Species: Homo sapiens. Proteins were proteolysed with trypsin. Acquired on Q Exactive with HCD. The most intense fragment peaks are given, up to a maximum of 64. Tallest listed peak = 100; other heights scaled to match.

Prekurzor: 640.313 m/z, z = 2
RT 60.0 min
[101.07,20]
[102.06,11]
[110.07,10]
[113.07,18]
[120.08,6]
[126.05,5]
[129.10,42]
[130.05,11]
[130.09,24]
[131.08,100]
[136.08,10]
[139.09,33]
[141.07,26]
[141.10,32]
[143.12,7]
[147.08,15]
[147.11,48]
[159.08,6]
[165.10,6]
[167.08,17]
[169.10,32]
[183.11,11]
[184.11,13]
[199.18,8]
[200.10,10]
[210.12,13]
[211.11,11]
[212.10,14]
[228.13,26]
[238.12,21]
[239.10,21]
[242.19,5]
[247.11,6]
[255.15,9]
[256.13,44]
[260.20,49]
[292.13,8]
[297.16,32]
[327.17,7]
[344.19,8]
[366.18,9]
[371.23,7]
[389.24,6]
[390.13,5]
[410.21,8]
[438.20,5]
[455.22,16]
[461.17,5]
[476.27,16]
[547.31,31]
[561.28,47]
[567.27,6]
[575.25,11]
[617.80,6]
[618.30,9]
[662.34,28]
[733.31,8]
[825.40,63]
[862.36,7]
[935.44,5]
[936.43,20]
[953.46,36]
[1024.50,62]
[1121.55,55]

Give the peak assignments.
131.08 (a1+) | 825.40 (y7+) | 1024.50 (y9+) | 1121.55 (y10+) | 260.20 (y2+) | 147.11 (y1+) | 561.28 (y10++) | 256.13 (b2+) | 129.10 (y1-H2O+) | 953.46 (y8+) | 297.16 (int(PAQ)) | 141.10 (int(PA-CO)) | 169.10 (int(PA)) | 547.31 (y5+) | 662.34 (y6+) | 228.13 (a2+) | 130.09 (y1-NH3+) | 238.12 (b2-H2O+) | 101.07 (imm(Q)) | 936.43 (y8-NH3+) | 476.27 (y4+) | 455.22 (b4+) | 575.25 (int(PAQYD)) | 102.06 (imm(E)) | 200.10 (int(AQ)) | 136.08 (imm(Y)) | 733.31 (b6+) | 292.13 (int(QY)) | 327.17 (b3+) | 371.23 (y3-H2O+) | 389.24 (y3+) | 159.08 (b1+) | 242.19 (y2-H2O+) | 438.20 (b4-NH3+) | 935.44 (y8-H2O+)

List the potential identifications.
1) (cam)-TPAQYDASELK	0.85

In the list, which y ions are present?
y1, y2, y3, y4, y5, y6, y7, y8, y9 and y10.

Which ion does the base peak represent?
Identity of m/z 131.08: a1+ - the first residue (T), charge 1+, minus CO.